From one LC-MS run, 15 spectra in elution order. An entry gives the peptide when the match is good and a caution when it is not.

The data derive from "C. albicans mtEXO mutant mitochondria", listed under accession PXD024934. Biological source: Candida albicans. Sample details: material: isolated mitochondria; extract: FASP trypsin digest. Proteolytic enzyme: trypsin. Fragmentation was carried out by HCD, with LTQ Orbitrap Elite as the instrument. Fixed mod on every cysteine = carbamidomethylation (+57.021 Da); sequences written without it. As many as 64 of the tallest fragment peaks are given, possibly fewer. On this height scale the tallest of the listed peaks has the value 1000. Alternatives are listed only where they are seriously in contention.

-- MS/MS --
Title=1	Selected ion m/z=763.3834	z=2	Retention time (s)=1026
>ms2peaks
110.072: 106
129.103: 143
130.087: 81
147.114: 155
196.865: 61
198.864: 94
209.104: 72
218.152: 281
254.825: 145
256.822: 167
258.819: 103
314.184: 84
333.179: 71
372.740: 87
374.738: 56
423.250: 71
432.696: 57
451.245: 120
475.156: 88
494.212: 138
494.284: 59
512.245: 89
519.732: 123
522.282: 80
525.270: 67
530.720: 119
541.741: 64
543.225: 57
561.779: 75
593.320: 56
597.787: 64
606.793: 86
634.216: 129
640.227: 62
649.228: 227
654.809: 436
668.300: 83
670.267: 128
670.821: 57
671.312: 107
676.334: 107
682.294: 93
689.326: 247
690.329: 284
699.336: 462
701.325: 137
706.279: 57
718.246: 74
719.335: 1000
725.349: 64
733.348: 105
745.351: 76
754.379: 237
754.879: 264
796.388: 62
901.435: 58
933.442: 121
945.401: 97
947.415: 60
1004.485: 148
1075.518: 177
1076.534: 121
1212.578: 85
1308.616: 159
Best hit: KGGAHAAHAAEVADAK + a sodium ion in place of a proton (+21.982 Da) (site open), probable
Taxon: Candida albicans; Precursor neutral mass: 1524.752 Da
Peak identities: 147.114 (y1), 218.152 (y2), 333.179 (y3), 725.349 (y7), 796.388 (y8), 933.442 (y9), 1004.485 (y10), 1075.518 (y11), 1212.578 (y12), 606.793 (y12²⁺), 670.821 (y14²⁺), 699.336 (y15²⁺), 314.184 (b4), 451.245 (b5), 522.282 (b6), 593.320 (b7), 512.245 (b11²⁺), 561.779 (b12²⁺), 1308.616 (b14), 654.809 (b14²⁺), 690.329 (b15²⁺), 129.103 (y1-H2O), 130.087 (y1-NH3), 597.787 (y12-H2O²⁺), 423.250 (a5), 494.284 (a6), 754.379 (prec-H2O²⁺), 209.104 (int(AH)), 110.072 (imm H), 754.879 (prec-H2O²⁺ iso1)

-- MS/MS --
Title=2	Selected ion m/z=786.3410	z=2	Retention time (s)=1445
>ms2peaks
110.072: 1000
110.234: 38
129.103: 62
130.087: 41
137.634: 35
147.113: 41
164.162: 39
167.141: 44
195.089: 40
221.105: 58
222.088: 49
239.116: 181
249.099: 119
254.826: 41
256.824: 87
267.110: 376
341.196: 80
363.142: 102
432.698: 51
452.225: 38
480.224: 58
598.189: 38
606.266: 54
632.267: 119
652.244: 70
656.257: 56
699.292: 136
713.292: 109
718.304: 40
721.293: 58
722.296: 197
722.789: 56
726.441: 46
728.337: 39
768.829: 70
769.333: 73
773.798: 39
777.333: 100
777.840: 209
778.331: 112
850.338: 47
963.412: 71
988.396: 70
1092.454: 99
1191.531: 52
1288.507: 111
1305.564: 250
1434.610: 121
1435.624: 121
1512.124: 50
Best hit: HENVELEDNEGHK with a sodium ion in place of a proton (+21.982 Da); the site is not settled, probable
Taxon: Candida albicans; Precursor neutral mass: 1570.667 Da
Peak identities: 147.113 (y1), 341.196 (y3), 606.266 (y5), 721.293 (y6), 850.338 (y7), 963.412 (y8), 1092.454 (y9), 1191.531 (y10), 1305.564 (y11), 1434.610 (y12), 267.110 (b2), 480.224 (b4), 1288.507 (b11), 713.292 (b12²⁺), 129.103 (y1-H2O), 130.087 (y1-NH3), 249.099 (b2-H2O), 363.142 (b3-H2O), 239.116 (a2), 452.225 (a4), 777.333 (prec-H2O²⁺), 777.840 (prec-NH3²⁺), 195.089 (int(GH)), 110.072 (imm H), 1435.624 (y12 iso1)

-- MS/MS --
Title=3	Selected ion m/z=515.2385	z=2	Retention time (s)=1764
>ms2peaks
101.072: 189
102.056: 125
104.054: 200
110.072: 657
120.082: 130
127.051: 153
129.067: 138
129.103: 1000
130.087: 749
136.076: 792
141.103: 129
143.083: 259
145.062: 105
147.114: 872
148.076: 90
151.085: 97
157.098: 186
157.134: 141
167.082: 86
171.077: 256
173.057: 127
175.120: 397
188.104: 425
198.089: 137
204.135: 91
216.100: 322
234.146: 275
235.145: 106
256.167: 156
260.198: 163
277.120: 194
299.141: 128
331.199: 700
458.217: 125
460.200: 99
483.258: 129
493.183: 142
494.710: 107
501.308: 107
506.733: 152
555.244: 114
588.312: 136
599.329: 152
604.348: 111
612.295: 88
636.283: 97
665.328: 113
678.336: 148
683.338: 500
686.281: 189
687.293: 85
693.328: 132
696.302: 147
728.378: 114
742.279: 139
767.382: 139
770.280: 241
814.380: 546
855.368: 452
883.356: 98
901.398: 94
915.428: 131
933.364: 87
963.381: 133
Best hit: NTMAESGGLK with a sodium ion in place of a proton (+21.982 Da) (unlocalised), probable
Taxon: Candida albicans; Precursor neutral mass: 1028.462 Da
Peak identities: 147.114 (y1), 260.198 (y2), 612.295 (y6), 683.338 (y7), 814.380 (y8), 915.428 (y9), 458.217 (y9²⁺), 216.100 (b2), 770.280 (b8), 129.103 (y1-H2O), 130.087 (y1-NH3), 665.328 (y7-H2O), 198.089 (b2-H2O), 188.104 (a2), 742.279 (a8), 104.054 (imm M)

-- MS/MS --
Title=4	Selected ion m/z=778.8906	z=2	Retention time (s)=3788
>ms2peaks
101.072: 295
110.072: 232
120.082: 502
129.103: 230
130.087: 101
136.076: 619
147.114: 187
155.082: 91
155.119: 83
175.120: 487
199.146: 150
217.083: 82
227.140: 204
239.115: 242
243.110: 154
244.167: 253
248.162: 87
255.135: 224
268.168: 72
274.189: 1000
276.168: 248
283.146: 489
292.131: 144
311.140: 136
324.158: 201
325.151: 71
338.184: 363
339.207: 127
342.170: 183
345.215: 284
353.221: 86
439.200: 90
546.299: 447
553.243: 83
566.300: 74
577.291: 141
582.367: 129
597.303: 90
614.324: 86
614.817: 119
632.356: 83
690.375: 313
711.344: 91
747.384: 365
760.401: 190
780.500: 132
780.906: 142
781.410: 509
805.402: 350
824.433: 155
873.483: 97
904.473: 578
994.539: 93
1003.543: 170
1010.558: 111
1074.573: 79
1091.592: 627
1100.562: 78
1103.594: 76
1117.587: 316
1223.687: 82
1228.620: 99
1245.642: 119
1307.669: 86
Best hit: FYQNVVDICNKR isolated at M+1, confident
Matched intensity: 37%; Taxon: Candida albicans; Precursor neutral mass: 1555.767 Da (M+1 peak)
Peak identities: 175.120 (y1), 577.291 (y4), 690.375 (y5), 805.402 (y6), 904.473 (y7), 1003.543 (y8), 1117.587 (y9), 1245.642 (y10), 311.140 (b2), 439.200 (b3), 553.243 (b4), 1100.562 (y9-NH3), 1228.620 (y10-NH3), 614.324 (y10-H2O²⁺), 614.817 (y10-NH3²⁺), 283.146 (a2), 101.072 (imm Q), 120.082 (imm F), 136.076 (imm Y)

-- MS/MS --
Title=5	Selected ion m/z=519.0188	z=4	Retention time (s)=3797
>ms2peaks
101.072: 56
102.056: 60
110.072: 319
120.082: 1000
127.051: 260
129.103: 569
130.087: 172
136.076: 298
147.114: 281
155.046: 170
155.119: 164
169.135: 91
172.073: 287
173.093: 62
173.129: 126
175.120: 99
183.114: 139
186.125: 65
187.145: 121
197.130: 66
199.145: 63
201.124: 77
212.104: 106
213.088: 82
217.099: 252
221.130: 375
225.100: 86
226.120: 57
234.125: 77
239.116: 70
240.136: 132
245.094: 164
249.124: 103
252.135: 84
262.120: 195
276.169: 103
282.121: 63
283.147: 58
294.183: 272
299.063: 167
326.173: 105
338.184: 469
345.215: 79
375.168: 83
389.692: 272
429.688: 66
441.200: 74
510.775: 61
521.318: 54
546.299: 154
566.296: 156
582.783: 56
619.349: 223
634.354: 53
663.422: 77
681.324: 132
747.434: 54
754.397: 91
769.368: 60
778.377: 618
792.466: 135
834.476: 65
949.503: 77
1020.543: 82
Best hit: GNLGSHPNYLASDKPVEFK, probable
Matched intensity: 41%; Taxon: Candida albicans; Precursor neutral mass: 2072.046 Da
Peak identities: 147.114 (y1), 294.183 (y2), 619.349 (y5), 949.503 (y8), 1020.543 (y9), 510.775 (y9²⁺), 754.397 (y13²⁺), 172.073 (b2), 129.103 (y1-H2O), 130.087 (y1-NH3), 155.046 (b2-NH3), 282.121 (int(GSH)), 326.173 (int(PVE)), 375.168 (int(PNY)), 102.056 (imm E), 110.072 (imm H), 120.082 (imm F), 136.076 (imm Y)

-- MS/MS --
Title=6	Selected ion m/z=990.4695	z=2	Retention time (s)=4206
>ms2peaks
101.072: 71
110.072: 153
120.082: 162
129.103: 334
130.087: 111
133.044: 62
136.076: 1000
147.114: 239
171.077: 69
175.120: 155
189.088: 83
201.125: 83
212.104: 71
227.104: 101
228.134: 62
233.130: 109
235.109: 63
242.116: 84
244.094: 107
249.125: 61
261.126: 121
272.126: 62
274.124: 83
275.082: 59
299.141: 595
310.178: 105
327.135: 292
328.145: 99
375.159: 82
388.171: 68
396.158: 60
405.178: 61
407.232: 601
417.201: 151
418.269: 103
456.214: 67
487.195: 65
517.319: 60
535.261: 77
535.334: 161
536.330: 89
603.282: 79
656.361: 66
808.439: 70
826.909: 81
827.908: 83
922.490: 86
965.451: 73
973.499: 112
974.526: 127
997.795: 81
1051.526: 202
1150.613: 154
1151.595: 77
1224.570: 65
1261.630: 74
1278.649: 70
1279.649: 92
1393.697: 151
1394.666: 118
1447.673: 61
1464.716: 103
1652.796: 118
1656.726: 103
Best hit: YYSTADQVENCIKPYK isolated at M+1, confident
Matched intensity: 67%; Taxon: Candida albicans; Precursor neutral mass: 1978.924 Da (M+1 peak)
Peak identities: 147.114 (y1), 310.178 (y2), 407.232 (y3), 535.334 (y4), 808.439 (y6), 922.490 (y7), 1051.526 (y8), 1150.613 (y9), 1278.649 (y10), 1393.697 (y11), 1464.716 (y12), 1652.796 (y14), 826.909 (y14²⁺), 327.135 (b2), 129.103 (y1-H2O), 130.087 (y1-NH3), 517.319 (y4-H2O), 1261.630 (y10-NH3), 1447.673 (y12-NH3), 396.158 (b3-H2O), 299.141 (a2), 171.077 (int(ST-H2O)), 189.088 (int(ST)), 228.134 (int(QV)), 233.130 (int(PY-CO)), 244.094 (int(DQ)), 261.126 (int(PY)), 274.124 (int(CI)), 275.082 (int(NC)), 101.072 (imm Q), 133.044 (imm C(cam)), 136.076 (imm Y), 1279.649 (y10 iso1)

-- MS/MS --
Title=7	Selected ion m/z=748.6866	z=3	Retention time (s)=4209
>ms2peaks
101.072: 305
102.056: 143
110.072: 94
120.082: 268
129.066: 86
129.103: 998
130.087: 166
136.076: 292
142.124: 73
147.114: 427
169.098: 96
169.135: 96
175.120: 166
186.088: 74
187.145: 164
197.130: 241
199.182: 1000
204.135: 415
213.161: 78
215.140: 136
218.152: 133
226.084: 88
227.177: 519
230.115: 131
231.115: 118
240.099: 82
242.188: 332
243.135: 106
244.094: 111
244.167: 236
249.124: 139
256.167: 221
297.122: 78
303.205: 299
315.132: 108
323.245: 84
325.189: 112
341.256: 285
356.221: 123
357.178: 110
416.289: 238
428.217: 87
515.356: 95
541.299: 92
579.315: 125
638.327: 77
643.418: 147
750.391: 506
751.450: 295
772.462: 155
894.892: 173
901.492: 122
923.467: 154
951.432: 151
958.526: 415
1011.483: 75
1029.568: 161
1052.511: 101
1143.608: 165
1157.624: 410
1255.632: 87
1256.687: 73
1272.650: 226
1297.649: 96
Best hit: LTQIDDETQQQFENQSVAK with a sodium ion in place of a proton (+21.982 Da) (unlocalised), possible
Precursor neutral mass: 2243.038 Da
Peak identities: 147.114 (y1), 218.152 (y2), 894.892 (y15²⁺), 951.432 (y16²⁺), 215.140 (b2), 129.103 (y1-H2O), 130.087 (y1-NH3), 197.130 (b2-H2O), 325.189 (b3-H2O), 187.145 (a2), 101.072 (imm Q), 102.056 (imm E), 120.082 (imm F)

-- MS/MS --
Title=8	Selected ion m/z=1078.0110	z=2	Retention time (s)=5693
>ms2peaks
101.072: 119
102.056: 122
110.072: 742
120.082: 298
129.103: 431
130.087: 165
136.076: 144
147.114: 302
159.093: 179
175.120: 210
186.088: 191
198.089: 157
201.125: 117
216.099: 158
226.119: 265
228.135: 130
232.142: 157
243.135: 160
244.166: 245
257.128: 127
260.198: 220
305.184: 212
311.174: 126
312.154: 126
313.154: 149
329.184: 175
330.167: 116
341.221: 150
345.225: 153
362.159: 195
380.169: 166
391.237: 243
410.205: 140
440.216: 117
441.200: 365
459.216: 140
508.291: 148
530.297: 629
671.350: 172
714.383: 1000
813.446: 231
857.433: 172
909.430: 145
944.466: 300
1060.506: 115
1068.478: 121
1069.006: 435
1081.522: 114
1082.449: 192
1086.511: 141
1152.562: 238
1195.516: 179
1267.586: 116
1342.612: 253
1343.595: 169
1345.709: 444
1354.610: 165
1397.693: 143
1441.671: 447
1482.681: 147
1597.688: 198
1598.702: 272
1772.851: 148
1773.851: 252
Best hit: QSLEVDQSDAHSWYYLGR isolated at M+1, confident
Matched intensity: 36%; Taxon: Candida albicans; Precursor neutral mass: 2154.007 Da (M+1 peak)
Peak identities: 175.120 (y1), 232.142 (y2), 345.225 (y3), 508.291 (y4), 671.350 (y5), 857.433 (y6), 944.466 (y7), 1081.522 (y8), 1152.562 (y9), 1267.586 (y10), 1354.610 (y11), 1482.681 (y12), 1597.688 (y13), 216.099 (b2), 329.184 (b3), 198.089 (b2-H2O), 311.174 (b3-H2O), 312.154 (b3-NH3), 440.216 (b4-H2O), 441.200 (b4-NH3), 101.072 (a1), 330.167 (int(SLE)), 102.056 (imm E), 110.072 (imm H), 136.076 (imm Y), 159.093 (imm W), 1598.702 (y13 iso1)

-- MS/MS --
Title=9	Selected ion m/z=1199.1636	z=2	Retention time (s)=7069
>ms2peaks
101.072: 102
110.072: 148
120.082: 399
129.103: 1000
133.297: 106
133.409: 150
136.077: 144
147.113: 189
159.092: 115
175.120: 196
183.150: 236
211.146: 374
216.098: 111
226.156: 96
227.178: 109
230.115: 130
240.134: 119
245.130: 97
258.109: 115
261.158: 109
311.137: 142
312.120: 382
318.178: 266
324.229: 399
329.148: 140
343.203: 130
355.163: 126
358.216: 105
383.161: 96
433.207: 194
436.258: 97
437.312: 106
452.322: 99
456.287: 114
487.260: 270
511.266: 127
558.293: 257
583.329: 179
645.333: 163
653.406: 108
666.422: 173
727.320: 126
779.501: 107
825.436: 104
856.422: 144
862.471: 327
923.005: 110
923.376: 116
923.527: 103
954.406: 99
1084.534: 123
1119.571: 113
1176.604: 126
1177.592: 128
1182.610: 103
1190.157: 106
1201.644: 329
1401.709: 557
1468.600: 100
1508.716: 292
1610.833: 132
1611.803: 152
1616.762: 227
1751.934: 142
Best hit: DVKPLLISQPEGPSFQIIDGNK isolated at M+2, likely
Precursor neutral mass: 2396.313 Da (M+2 peak)
Peak identities: 147.113 (y1), 261.158 (y2), 318.178 (y3), 433.207 (y4), 1401.709 (y13), 343.203 (b3), 666.422 (b6), 779.501 (b7), 129.103 (y1-H2O), 324.229 (int(PLL)), 355.163 (int(QPE)), 437.312 (int(PLLI)), 101.072 (imm Q), 120.082 (imm F)

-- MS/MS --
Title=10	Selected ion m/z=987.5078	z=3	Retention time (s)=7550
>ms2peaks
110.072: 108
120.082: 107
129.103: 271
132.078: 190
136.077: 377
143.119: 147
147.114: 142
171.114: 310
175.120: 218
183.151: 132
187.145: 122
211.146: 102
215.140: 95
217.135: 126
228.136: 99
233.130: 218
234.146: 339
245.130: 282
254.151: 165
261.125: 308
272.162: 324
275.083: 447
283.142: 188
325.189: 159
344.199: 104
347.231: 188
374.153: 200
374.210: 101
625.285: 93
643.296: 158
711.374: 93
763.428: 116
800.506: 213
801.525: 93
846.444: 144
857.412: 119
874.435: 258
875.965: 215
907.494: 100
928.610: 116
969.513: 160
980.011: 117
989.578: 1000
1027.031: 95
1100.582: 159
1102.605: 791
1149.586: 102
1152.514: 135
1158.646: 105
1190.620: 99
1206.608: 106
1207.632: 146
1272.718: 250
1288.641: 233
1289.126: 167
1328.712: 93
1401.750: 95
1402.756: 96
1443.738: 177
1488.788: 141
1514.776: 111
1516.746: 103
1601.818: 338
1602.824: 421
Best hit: VATLYDMIDHQDATNLDDKGLQLTIR isolated at M+1, probable
Matched intensity: 20%; Taxon: Candida albicans; Precursor neutral mass: 2959.502 Da (M+1 peak)
Peak identities: 175.120 (y1), 800.506 (y7), 928.610 (y8), 1158.646 (y10), 969.513 (y17²⁺), 1027.031 (y18²⁺), 1206.608 (y21²⁺), 171.114 (b2), 272.162 (b3), 254.151 (b3-H2O), 143.119 (a2), 110.072 (imm H), 136.077 (imm Y)

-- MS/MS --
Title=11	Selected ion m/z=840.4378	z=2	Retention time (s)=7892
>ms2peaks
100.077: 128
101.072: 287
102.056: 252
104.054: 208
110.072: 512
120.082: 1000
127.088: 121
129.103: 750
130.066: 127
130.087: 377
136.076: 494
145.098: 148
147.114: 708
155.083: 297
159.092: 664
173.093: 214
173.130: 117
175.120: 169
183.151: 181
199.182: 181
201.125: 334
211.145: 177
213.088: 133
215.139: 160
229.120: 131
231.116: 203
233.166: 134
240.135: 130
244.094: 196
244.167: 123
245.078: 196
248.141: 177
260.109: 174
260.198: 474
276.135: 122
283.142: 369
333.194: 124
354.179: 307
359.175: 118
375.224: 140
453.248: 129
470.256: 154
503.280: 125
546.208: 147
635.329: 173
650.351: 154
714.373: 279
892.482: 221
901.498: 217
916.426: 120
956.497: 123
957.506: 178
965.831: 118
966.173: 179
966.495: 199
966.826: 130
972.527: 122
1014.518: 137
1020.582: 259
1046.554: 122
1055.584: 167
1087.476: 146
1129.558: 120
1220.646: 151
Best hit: ATEDELKELFQDLK isolated at M+1, confident
Matched intensity: 39%; Taxon: Candida albicans; Precursor neutral mass: 1678.861 Da (M+1 peak)
Peak identities: 147.114 (y1), 260.198 (y2), 375.224 (y3), 503.280 (y4), 650.351 (y5), 892.482 (y7), 1020.582 (y8), 173.093 (b2), 546.208 (b5), 916.426 (b8), 129.103 (y1-H2O), 130.087 (y1-NH3), 155.083 (b2-H2O), 145.098 (a2), 101.072 (imm Q), 102.056 (imm E), 120.082 (imm F)

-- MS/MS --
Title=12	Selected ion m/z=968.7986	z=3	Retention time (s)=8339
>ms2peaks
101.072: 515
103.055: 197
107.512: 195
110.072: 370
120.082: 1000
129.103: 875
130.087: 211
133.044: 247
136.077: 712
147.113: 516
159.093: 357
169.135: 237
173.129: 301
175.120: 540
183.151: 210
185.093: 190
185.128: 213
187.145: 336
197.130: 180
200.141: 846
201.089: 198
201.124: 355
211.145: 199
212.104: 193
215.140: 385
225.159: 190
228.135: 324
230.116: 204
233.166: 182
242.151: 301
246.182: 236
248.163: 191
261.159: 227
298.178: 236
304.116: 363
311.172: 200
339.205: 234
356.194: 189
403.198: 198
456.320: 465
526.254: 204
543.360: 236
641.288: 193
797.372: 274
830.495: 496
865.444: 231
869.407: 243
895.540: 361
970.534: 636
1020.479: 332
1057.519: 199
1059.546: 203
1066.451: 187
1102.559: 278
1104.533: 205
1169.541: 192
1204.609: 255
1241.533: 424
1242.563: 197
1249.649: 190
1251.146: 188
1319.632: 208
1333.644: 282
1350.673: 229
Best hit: ADADELLHDNFITECDDVSSLSPLVK isolated at M+1, probable
Matched intensity: 29%; Taxon: Candida albicans; Precursor neutral mass: 2903.374 Da (M+1 peak)
Peak identities: 147.113 (y1), 246.182 (y2), 456.320 (y4), 543.360 (y5), 830.495 (y8), 1319.632 (y12), 1241.533 (b11), 129.103 (y1-H2O), 130.087 (y1-NH3), 230.116 (a3), 298.178 (int(LSP)), 110.072 (imm H), 120.082 (imm F), 133.044 (imm C(cam))

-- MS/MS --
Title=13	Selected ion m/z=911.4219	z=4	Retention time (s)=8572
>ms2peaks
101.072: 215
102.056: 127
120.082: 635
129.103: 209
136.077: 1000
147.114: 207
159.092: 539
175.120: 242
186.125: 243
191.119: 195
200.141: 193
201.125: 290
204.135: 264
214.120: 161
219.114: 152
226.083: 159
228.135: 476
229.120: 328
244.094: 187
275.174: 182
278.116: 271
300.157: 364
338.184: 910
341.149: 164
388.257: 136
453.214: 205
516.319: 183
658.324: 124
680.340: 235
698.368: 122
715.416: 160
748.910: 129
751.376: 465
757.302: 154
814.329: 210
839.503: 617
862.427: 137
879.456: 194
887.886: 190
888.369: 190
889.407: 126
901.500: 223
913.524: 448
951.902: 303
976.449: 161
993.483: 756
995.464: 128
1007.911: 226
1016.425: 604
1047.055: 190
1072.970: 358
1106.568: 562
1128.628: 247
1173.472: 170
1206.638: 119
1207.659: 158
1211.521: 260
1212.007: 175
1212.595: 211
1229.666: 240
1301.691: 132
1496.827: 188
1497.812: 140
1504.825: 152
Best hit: NVNDNNHHNNPQDNFQEIYNILNQANIDYR isolated at M+2, likely; or NVNDNNHHNNPQDNFQEIYN[Deamidated]ILNQANIDYR isolated at M+1, unlikely
Precursor neutral mass: 3641.658 Da (M+2 peak)
Peak identities under the best match: 175.120 (y1), 338.184 (y2), 453.214 (y3), 680.340 (y5), 751.376 (y6), 993.483 (y8), 1106.568 (y9), 214.120 (b2), 1173.472 (b10), 814.329 (b14²⁺), 951.902 (b16²⁺), 1016.425 (b17²⁺), 1072.970 (b18²⁺), 1211.521 (b20²⁺), 976.449 (y8-NH3), 1007.911 (b17-NH3²⁺), 186.125 (a2), 200.141 (int(NI-CO)), 201.125 (int(ID-CO)), 228.135 (int(NI)), 229.120 (int(ID)), 244.094 (int(QD)), 278.116 (int(YN)), 341.149 (int(PQD)), 101.072 (imm Q), 102.056 (imm E), 120.082 (imm F), 136.077 (imm Y)

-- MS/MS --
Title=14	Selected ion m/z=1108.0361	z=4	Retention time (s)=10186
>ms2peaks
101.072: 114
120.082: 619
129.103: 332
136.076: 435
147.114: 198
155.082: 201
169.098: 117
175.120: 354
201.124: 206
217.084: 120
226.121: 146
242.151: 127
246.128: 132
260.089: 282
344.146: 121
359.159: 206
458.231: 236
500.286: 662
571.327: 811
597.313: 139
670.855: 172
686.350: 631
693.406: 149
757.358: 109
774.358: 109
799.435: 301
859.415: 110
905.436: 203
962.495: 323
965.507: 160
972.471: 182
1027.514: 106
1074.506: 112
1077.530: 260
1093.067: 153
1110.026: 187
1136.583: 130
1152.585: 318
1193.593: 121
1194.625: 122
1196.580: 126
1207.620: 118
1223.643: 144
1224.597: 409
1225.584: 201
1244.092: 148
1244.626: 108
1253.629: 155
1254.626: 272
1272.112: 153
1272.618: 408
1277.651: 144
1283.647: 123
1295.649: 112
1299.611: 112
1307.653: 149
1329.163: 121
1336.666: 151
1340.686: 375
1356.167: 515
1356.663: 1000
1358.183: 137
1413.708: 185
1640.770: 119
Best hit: KTNHLVTVENGFPGFGVGSEICAQIMESEAFDYLDAPVER isolated at M+2, possible; or KTNHLVTVENGFPGFGVGSEICAQ[Deamidated]IMESEAFDYLDAPVER isolated at M+1, unlikely; or KTNHLVTVEN[Deamidated]GFPGFGVGSEICAQIMESEAFDYLDAPVER isolated at M+1, unlikely
Taxon: Candida albicans; Precursor neutral mass: 4428.115 Da (M+2 peak)
Peak identities under the best match: 175.120 (y1), 500.286 (y4), 571.327 (y5), 686.350 (y6), 799.435 (y7), 962.495 (y8), 1077.530 (y9), 1224.597 (y10), 1295.649 (y11), 1640.770 (y14), 693.406 (b6), 597.313 (b11²⁺), 1340.686 (b12), 670.855 (b12²⁺), 1272.112 (b24²⁺), 1027.514 (b20-NH3²⁺), 155.082 (int(PG)), 169.098 (int(AP)), 201.124 (int(VT)), 217.084 (int(SE)), 242.151 (int(QI)), 101.072 (imm Q), 120.082 (imm F), 136.076 (imm Y), 1272.618 (b24²⁺ iso1)

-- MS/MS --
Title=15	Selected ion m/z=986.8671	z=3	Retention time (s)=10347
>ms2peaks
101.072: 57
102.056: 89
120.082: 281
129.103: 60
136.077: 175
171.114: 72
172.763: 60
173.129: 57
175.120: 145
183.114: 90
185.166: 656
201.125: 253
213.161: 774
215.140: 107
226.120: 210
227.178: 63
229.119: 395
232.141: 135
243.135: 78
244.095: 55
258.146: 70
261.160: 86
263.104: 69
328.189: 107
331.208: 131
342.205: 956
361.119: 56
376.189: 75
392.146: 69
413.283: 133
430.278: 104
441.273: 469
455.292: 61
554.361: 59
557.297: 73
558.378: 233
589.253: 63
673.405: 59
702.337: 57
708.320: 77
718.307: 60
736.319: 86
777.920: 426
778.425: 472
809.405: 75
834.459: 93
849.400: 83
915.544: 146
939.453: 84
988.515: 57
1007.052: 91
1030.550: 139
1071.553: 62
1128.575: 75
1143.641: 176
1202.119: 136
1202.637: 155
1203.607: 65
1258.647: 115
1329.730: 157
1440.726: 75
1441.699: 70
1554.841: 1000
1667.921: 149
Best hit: IVEVIFDESSGLLPQWLDELDKVVGR isolated at M+2, confident
Matched intensity: 82%; Taxon: Candida albicans; Precursor neutral mass: 2957.579 Da (M+2 peak)
Peak identities: 175.120 (y1), 232.141 (y2), 331.208 (y3), 430.278 (y4), 558.378 (y5), 673.405 (y6), 915.544 (y8), 1030.550 (y9), 1143.641 (y10), 1329.730 (y11), 1554.841 (y13), 777.920 (y13²⁺), 1667.921 (y14), 834.459 (y14²⁺), 1128.575 (y20²⁺), 1202.119 (y21²⁺), 1258.647 (y22²⁺), 213.161 (b2), 342.205 (b3), 441.273 (b4), 554.361 (b5), 1440.726 (y12-NH3), 185.166 (a2), 171.114 (int(GL)), 201.125 (int(VE-CO)), 215.140 (int(EL-CO)), 226.120 (int(PQ)), 227.178 (int(LL)), 229.119 (int(VE)), 243.135 (int(EL)), 258.146 (int(SGL)), 261.160 (int(IF)), 263.104 (int(FD)), 328.189 (int(VEV)), 376.189 (int(IFD)), 392.146 (int(FDE)), 101.072 (imm Q), 102.056 (imm E), 120.082 (imm F), 778.425 (y13²⁺ iso1)